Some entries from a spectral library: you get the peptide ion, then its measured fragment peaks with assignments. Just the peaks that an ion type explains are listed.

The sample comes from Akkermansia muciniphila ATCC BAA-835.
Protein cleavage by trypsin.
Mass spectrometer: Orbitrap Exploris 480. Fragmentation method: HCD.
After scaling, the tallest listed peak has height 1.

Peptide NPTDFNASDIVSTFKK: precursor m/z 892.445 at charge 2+
120.081;0.41 <imm. F>
129.102;1.00 <y1-H2O+>
212.103;0.34 <b2+>
428.177;0.25 <b4+>
835.427;0.69 <y15++>
883.445;0.55 <precursor-H2O++>
1024.568;0.45 <y9+>
1095.600;0.43 <y10+>
1356.725;0.34 <y12+>
1471.743;0.30 <y13+>
P(correct): 99%